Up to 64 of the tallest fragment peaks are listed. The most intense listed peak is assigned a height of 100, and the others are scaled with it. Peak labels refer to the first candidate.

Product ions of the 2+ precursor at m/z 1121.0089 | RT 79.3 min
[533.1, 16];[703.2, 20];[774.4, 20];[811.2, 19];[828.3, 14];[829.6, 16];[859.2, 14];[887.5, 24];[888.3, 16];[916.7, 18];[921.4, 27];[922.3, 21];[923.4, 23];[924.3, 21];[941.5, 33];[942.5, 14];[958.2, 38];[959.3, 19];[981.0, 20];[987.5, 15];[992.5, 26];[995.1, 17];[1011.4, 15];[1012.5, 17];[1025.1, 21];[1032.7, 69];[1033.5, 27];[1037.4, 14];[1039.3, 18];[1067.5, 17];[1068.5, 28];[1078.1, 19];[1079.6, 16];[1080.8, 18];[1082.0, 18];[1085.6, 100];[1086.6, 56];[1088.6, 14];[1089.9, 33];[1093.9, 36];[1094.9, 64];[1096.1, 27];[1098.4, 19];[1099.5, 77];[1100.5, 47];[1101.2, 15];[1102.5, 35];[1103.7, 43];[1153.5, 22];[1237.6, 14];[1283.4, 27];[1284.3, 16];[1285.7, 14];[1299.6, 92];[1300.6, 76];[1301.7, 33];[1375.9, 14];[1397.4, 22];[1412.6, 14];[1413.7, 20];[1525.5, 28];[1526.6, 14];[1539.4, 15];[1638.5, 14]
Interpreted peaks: y5 (533.1) | y7 +GL (703.2) | y8 +A (774.4) | y9 +F (921.4) | y10 +A (992.5) | y12 +C(cam)M (1283.4) | b7 (859.2) | b8 +V (958.2) | b9-NH3 (1101.2) | b8 13C (959.3) | y12 13C (1284.3)
Top candidate: (cam)-IC(cam)ALDDNVC(cam)MAFAGLTADAR [35%]
Observed mass: 2240.003 Da

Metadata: Proteolysis: trypsin. Fragmentation type: CID. Fragment tolerance: 0.5 m/z.